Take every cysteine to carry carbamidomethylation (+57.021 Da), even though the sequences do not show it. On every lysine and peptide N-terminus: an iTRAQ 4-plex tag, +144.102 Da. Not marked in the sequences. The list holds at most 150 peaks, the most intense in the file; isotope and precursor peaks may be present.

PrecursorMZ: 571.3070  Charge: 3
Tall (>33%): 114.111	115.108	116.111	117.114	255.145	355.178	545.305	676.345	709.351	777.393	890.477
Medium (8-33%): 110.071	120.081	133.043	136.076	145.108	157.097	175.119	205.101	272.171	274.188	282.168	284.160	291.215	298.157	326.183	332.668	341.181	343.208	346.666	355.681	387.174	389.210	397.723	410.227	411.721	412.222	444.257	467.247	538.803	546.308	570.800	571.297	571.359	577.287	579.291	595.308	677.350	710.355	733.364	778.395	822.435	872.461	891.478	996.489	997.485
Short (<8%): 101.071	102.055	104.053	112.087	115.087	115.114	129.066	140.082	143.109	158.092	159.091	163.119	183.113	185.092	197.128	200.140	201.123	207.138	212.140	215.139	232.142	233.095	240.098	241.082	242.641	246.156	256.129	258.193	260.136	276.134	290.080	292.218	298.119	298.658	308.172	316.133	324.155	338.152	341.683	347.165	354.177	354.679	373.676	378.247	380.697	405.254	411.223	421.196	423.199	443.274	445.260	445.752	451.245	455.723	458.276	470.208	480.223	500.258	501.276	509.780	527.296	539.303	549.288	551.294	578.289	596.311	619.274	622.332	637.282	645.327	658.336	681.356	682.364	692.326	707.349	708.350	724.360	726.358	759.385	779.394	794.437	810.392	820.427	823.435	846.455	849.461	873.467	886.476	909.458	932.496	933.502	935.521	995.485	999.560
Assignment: HQGQNLLTMTTAPR
Probability: 99%
Chemical formula: C69[13C]3H122N23[15N]O22S
Error: +2.0 ppm
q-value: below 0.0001
From protein: Amine oxidase [copper-containing] 3 (Aoc3, O70423)
Protein positions: 203-216
Organism: Mus musculus
Residues whose order the peaks leave open: none
What each peak is:
ion	m/z
y1 +R	175.12
y2 +P	272.17
y3 +A	343.21
y4 +T	444.26
y5 +T	545.31
y6 +M	676.35
y7 +T	777.39
y8 +L	890.48
b1 +H	282.17
b2 +Q	410.23
b3 +G	467.25
b4 +Q	595.31
b4++	298.16
b5 +N	709.35
b5++	355.18
b6 +L	822.44
b6++	411.72
b7 +L	935.52
y1-NH3	158.09
y2-NH3	255.15
y3-NH3	326.18
y5-H2O	527.30
y6-H2O	658.34
y7-H2O	759.39
y8-H2O	872.46
b5-NH3	692.33
b5-NH3++	346.67
b8-H2O++	509.78
a5	681.36
a6	794.44
LT-H2O internal	197.13
TM-CO internal	205.10
LT internal	215.14
TM internal	233.10
imm(Q)	101.07
imm(M)	104.05
imm(H)	110.07
imm(R-NH3)	112.09
intact tag	145.11
tag reporter	114.11
tag reporter	115.11
tag reporter	115.11
tag reporter	116.11
tag reporter	117.11
b4++ M+1	298.66
b5-NH3++ M+1	347.17
b5++ M+1	355.68
b6++ M+1	412.22
y4 M+1	445.26
y5 M+1	546.31
b4 M+1	596.31
y6 M+1	677.35
a5 M+1	682.36
b5 M+1	710.36
y7 M+1	778.40
y7 M+2	779.39
b6 M+1	823.44
y8-H2O M+1	873.47
y8 M+1	891.48

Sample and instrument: Source species: Mus musculus. Conditions of this sample: material: sperm; itraq mix: Cmtm4 knockout and wild type. Cleaved with trypsin. Mass spectrometer used: Q Exactive.